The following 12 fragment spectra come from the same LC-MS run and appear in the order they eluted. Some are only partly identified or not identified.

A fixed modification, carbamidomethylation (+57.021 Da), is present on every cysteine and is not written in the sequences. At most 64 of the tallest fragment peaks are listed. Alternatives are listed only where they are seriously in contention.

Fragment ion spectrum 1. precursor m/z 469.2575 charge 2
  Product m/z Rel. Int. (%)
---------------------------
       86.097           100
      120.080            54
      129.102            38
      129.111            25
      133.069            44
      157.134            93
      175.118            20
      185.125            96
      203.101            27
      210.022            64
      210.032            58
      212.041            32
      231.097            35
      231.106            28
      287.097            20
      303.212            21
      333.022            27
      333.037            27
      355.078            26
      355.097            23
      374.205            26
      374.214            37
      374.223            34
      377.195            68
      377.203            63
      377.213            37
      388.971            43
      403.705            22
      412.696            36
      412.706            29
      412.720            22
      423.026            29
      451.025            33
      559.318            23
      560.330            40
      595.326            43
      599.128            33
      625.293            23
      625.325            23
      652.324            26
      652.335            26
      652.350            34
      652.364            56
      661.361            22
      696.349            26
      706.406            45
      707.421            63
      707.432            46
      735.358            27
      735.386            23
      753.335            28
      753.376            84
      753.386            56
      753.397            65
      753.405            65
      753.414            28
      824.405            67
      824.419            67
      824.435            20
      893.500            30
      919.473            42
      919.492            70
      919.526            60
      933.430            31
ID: LATGYERK
Reliability: confident
Share of listed intensity explained: 27%; Cleavages seen: 5 of 7; Organism: Streptomyces globisporus; Observed mass: 936.500 Da
Labelled peaks: imm. L/I (86.097) | y1-H2O (129.102) | imm. R (129.111) | a2 (157.134) | b2 (185.125) | y2 (303.212) | y6++ (377.195) | y7-H2O++ (403.705) | y7++ (412.720) | y4 (595.326) | y5 (652.335) | y6-H2O (735.386) | y6 (753.386) | y7 (824.419)

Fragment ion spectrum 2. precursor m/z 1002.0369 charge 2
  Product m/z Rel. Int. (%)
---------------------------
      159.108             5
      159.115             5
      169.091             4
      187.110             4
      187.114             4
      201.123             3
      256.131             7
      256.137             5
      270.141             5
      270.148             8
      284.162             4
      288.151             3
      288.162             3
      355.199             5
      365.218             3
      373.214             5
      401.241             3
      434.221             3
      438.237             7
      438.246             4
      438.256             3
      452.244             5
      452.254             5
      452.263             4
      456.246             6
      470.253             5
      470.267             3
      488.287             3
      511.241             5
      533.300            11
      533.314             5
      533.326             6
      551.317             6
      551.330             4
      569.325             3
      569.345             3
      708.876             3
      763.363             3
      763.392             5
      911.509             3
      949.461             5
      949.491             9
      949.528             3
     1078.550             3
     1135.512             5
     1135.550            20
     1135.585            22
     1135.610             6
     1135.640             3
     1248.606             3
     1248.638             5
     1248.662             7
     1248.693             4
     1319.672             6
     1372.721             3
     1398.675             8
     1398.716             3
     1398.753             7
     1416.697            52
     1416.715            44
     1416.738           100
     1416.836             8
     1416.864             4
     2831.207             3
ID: SVSVTLPALGESVTEGTVTR
Reliability: confident
Share of listed intensity explained: 40%; Cleavages seen: 10 of 19; Observed mass: 2002.059 Da
Labelled peaks: a2 (159.115) | b2 (187.110) | b3-H2O (256.131) | b4-H2O (355.199) | b4 (373.214) | int. SVTL (401.241) | b5-H2O (456.246) | y5 (533.300) | b6-H2O (569.325) | y14++ (708.876) | y7 (763.392) | y9 (949.491) | y19-H2O++ (949.528) | y10 (1078.550) | y11 (1135.550) | y12 (1248.638) | y13 (1319.672) | y14-H2O (1398.716) | y14 (1416.738)

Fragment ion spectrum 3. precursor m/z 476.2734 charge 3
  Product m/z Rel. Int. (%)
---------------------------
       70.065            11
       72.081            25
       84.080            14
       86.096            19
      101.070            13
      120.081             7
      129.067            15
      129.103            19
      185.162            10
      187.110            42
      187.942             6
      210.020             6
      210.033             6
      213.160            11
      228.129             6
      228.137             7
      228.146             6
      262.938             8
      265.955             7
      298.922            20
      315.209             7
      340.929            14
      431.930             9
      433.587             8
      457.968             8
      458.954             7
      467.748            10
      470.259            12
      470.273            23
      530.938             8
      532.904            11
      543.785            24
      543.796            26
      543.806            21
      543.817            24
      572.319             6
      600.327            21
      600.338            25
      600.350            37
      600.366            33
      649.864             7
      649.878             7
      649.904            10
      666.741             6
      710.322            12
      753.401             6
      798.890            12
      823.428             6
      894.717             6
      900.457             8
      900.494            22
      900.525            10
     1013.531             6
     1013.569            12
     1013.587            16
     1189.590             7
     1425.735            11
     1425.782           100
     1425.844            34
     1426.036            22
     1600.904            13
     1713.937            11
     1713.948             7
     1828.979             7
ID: GAVLFPRLEEKPA
Reliability: fairly confident
Share of listed intensity explained: 24%; Cleavages seen: 6 of 12; Organism: Streptomyces globisporus; Observed mass: 1425.798 Da
Labelled peaks: imm. P (70.065) | imm. V (72.081) | imm. L/I (86.096) | a2 (101.070) | imm. F (120.081) | b2 (129.067) | y2 (187.110) | b3 (228.137) | y3 (315.209) | y8++ (470.273) | y9++ (543.796) | y10++ (600.338) | y11++ (649.878)

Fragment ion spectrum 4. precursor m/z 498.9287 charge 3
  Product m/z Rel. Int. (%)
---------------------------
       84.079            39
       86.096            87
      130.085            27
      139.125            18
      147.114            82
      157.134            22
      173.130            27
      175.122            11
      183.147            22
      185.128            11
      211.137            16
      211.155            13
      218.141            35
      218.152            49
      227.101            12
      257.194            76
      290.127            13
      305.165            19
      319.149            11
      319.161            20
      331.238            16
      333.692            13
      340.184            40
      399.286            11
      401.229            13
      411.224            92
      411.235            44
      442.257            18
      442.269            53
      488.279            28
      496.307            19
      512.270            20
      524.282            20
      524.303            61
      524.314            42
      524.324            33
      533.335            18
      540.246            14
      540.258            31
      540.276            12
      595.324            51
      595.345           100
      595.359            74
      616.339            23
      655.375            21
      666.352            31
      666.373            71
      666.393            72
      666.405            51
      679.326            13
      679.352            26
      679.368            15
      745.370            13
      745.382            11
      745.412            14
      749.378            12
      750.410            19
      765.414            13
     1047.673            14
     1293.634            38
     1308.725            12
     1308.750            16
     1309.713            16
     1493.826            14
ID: YRGYPIEQLAER
Reliability: fairly confident
Share of listed intensity explained: 12%; Cleavages seen: 7 of 11; Observed mass: 1493.764 Da
Labelled peaks: imm. L/I (86.096) | y1 (175.122) | b5++ (319.161) | y4 (488.279) | b4 (540.258) | y5 (616.339) | y11++ (666.352) | y6 (745.382)

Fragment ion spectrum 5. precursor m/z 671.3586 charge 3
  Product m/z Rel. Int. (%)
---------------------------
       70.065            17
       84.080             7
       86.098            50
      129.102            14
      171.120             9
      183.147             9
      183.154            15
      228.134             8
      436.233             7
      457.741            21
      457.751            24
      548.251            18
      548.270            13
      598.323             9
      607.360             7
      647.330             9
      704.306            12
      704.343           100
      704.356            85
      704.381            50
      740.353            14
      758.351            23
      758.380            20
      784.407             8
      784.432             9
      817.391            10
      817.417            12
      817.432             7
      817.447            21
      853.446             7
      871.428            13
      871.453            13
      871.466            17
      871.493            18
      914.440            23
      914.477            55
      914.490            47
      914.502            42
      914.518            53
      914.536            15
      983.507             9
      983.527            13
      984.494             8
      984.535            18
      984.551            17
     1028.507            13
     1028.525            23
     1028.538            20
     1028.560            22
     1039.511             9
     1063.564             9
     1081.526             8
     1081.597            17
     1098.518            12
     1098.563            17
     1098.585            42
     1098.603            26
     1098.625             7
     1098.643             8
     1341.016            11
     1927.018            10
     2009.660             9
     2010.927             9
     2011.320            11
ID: LSKGEQDLLNPIGVNCVR
Reliability: fairly confident
Share of listed intensity explained: 33%; Cleavages seen: 8 of 17; Observed mass: 2011.054 Da
Labelled peaks: imm. P (70.065) | imm. K-NH3 (84.080) | imm. L/I (86.098) | b8++ (436.233) | y8++ (457.751) | y4 (548.270) | b11++ (598.323) | y5 (647.330) | y6 (704.356) | b7-H2O (740.353) | b7 (758.380) | y7 (817.432) | b8-H2O (853.446) | b8 (871.453) | y8 (914.490) | b9 (984.535) | y9 (1028.525) | b10 (1098.585)

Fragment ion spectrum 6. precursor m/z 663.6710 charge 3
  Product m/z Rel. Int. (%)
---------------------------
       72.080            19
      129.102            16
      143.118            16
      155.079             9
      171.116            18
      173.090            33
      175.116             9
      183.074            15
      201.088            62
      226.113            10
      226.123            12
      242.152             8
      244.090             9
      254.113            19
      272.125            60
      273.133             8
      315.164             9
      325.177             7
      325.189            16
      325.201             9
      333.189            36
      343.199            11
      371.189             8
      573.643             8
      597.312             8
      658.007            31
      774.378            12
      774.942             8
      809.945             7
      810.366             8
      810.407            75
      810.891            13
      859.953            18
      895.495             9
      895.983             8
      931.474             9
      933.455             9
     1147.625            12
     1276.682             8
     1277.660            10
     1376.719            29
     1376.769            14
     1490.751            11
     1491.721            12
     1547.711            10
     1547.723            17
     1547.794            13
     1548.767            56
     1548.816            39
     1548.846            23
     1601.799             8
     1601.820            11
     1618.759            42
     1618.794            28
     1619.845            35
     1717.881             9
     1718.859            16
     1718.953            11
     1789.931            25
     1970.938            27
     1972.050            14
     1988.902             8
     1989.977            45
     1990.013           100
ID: EAAVAGDVEKATTAARDASR
Reliability: fairly confident
Share of listed intensity explained: 33%; Cleavages seen: 9 of 19; Organism: Streptomyces globisporus; Observed mass: 1987.991 Da
Labelled peaks: imm. V (72.080) | a2 (173.090) | y1 (175.116) | b2-H2O (183.074) | b2 (201.088) | int. AAV (242.152) | b3-H2O (254.113) | b3 (272.125) | y3 (333.189) | a4 (343.199) | b4 (371.189) | parent-NH3+++ (658.007) | y15++ (774.378) | y9-NH3 (931.474) | y11 (1147.625) | y12 (1276.682) | y14 (1490.751) | y15 (1547.794) | y16-NH3 (1601.799) | y16 (1618.794) | y17 (1717.881)

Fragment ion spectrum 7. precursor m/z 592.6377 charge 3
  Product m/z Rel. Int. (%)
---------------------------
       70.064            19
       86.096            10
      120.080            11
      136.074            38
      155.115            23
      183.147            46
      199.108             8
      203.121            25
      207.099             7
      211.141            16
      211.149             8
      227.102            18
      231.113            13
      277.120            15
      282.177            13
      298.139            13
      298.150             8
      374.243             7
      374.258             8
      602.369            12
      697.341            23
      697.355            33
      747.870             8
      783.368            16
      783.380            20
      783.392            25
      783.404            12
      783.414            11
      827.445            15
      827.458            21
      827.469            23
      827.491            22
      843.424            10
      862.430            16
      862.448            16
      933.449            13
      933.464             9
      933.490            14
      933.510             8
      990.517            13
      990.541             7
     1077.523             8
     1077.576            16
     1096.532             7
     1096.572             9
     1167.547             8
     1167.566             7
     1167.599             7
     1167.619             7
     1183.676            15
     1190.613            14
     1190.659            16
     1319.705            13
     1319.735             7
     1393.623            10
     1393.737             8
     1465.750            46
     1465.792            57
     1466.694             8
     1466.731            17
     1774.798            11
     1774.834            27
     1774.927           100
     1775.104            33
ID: PIATPEAYAEMLDRAK
Reliability: confident
Share of listed intensity explained: 25%; Cleavages seen: 9 of 15; Observed mass: 1774.891 Da
Labelled peaks: imm. P (70.064) | imm. L/I (86.096) | imm. Y (136.074) | a2 (183.147) | b2 (211.141) | b3 (282.177) | int. PEA (298.139) | y3 (374.258) | y5 (602.369) | y12++ (697.341) | y13++ (747.870) | y14++ (783.380) | b8 (843.424) | y7 (862.448) | y8 (933.490) | y9 (1096.532) | y10 (1167.599)

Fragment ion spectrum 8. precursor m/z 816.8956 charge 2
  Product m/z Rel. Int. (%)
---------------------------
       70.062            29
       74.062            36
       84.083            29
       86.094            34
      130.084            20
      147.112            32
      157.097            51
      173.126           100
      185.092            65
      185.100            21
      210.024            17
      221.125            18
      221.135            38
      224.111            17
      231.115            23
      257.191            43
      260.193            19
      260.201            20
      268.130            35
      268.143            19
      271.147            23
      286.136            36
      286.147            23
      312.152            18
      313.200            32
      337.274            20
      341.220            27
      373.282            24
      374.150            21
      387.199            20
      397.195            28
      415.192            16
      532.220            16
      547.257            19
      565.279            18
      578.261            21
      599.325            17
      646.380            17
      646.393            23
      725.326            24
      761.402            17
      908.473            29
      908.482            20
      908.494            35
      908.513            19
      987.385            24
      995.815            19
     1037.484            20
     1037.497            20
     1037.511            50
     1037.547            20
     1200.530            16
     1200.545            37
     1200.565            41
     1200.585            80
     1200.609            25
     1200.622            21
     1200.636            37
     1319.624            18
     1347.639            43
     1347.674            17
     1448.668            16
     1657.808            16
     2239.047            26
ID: SPTFYEFDSADLLK
Reliability: confident
Share of listed intensity explained: 35%; Cleavages seen: 10 of 13; Observed mass: 1631.777 Da
Labelled peaks: imm. L/I (86.094) | y1-NH3 (130.084) | y1 (147.112) | a2 (157.097) | b2 (185.092) | y2 (260.193) | b3-H2O (268.130) | b3 (286.136) | y3 (373.282) | b4-H2O (415.192) | b5-H2O (578.261) | y6 (646.380) | b6 (725.326) | y7 (761.402) | y8 (908.473) | y9 (1037.511) | y10 (1200.585) | y11 (1347.639) | y12 (1448.668)

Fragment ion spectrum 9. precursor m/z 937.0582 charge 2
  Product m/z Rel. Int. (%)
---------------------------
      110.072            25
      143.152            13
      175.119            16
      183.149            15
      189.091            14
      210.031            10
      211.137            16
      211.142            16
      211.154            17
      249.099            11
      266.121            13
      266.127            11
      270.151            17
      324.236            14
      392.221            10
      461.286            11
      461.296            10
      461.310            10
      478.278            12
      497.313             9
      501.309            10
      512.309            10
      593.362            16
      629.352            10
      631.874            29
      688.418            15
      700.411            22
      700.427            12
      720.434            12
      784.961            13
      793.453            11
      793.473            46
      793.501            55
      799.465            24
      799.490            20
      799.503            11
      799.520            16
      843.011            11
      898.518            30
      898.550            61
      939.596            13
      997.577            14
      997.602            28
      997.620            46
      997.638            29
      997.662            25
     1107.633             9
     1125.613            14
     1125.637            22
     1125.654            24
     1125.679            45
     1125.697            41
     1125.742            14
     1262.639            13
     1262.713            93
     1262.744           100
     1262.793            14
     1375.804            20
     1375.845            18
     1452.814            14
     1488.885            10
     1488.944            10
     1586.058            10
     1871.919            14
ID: TSVPLIHQVVVAQLAAAR
Reliability: confident
Share of listed intensity explained: 39%; Cleavages seen: 12 of 17; Organism: Streptomyces globisporus; Observed mass: 1872.102 Da
Labelled peaks: imm. H (110.072) | y1 (175.119) | int. PLIH (461.286) | int. IHQV (478.278) | y5 (501.309) | b6-H2O (593.362) | y12++ (631.874) | y13++ (688.418) | y7 (700.411) | y15-NH3++ (784.961) | y15++ (793.473) | y8 (799.490) | y16++ (843.011) | y9 (898.550) | y10 (997.620) | y11 (1125.679) | y12 (1262.744) | y13 (1375.804) | y14 (1488.885)

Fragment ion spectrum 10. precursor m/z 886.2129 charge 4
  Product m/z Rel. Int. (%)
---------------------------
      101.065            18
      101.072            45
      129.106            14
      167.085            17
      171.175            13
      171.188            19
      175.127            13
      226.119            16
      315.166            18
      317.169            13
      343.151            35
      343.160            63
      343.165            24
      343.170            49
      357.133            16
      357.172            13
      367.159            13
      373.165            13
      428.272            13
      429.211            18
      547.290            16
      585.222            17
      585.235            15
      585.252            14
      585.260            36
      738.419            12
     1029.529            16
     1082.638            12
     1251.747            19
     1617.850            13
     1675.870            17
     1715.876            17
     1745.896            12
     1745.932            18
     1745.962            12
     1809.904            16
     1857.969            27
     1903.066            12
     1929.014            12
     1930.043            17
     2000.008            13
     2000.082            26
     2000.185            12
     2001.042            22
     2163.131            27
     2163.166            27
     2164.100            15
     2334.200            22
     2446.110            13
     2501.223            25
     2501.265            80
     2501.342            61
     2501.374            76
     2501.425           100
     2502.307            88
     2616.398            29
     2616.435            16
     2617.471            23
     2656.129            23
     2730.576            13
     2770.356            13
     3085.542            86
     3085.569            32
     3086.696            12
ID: VDQLPSGDLDPAGLYAALQAAKAETERPSFIAAR
Reliability: tentative
Observed mass: 3540.822 Da
Labelled peaks: imm. Q (101.072) | a3 (315.166) | b3 (343.160) | y30+++ (1029.529) | y15 (1617.850) | b33-NH3++ (1675.870) | y16 (1745.932) | y18 (1930.043) | y24 (2502.307)

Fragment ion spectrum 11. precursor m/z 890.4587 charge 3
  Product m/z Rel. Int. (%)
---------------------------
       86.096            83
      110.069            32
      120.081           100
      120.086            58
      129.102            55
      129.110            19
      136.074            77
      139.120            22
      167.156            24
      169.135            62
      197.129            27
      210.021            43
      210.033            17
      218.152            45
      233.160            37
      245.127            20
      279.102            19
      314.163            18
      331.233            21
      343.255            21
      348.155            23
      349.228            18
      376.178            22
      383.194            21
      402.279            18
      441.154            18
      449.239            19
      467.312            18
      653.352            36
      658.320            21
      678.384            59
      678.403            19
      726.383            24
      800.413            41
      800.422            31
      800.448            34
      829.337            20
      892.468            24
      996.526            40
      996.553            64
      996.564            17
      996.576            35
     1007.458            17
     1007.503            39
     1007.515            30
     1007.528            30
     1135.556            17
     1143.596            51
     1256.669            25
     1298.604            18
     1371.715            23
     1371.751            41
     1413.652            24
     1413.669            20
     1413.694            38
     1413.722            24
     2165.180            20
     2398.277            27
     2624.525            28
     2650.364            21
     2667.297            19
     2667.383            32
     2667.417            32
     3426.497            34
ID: AAKPVGEFPVFLDYQDDVFEALAK
Reliability: confident
Share of listed intensity explained: 39%; Cleavages seen: 13 of 23; Organism: Streptomyces globisporus; Observed mass: 2668.354 Da
Labelled peaks: imm. L/I (86.096) | imm. F (120.081) | y1-H2O (129.102) | imm. Y (136.074) | y2 (218.152) | y3 (331.233) | int. FEA (348.155) | int. PVGE (383.194) | y4 (402.279) | b9++ (449.239) | b7 (653.352) | y6 (678.384) | b8 (800.422) | y8 (892.468) | b10 (996.553) | y9 (1007.503) | y10 (1135.556) | y11 (1298.604) | b13 (1371.715) | y12 (1413.652)

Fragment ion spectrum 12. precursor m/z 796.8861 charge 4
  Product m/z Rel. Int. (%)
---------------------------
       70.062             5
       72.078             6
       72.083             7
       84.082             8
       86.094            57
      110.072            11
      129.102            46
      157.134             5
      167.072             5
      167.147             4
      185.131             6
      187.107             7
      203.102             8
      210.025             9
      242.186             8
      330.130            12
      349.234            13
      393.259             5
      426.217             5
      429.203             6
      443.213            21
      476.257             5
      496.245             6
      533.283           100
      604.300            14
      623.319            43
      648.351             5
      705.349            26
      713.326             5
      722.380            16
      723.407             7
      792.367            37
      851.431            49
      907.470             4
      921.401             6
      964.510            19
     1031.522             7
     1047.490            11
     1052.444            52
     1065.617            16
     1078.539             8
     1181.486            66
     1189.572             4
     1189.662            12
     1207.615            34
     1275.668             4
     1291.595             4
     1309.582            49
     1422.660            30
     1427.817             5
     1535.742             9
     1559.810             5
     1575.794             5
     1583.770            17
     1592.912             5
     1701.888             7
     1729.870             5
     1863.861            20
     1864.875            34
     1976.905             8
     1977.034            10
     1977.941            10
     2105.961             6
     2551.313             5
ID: LADSHVVELNELDDVLLKEMESGDGPGFR
Reliability: fairly confident
Share of listed intensity explained: 70%; Cleavages seen: 17 of 28; Organism: Streptomyces globisporus; Observed mass: 3183.515 Da
Labelled peaks: imm. V (72.083) | imm. K-NH3 (84.082) | imm. L/I (86.094) | imm. H (110.072) | a2 (157.134) | b2 (185.131) | int. LK (242.186) | int. DDV (330.130) | b8++ (426.217) | int. LDDV (443.213) | y4 (476.257) | y5 (533.283) | b11++ (604.300) | b6 (623.319) | b7 (722.380) | y8 (792.367) | b8 (851.431) | y9 (921.401) | b9 (964.510) | y10 (1052.444) | b10 (1078.539) | y11 (1181.486) | b11-H2O (1189.572) | b11 (1207.615) | y12-H2O (1291.595) | y12 (1309.582) | y13 (1422.660) | y14 (1535.742) | y17 (1864.875) | y18 (1977.941)

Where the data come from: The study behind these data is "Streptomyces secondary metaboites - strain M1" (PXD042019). Taxonomy: Streptomyces globisporus. A Streptomyces globisporus isolate (strain M1) from the rhizosphere of a traditional medicinal plant was characterised as a source of antimicrobial secondary metabolites. Its intracellular proteome from mycelium of a three-day broth culture was profiled by a single label-free shotgun proteomics run. Sample conditions: strain: M1 (rhizosphere isolate); material: mycelium (intracellular proteins); time: 3 days; extract: tryptic/Lys-C peptides of TCA-precipitated protein. Protease: trypsin. Source instrument: TripleTOF 5600.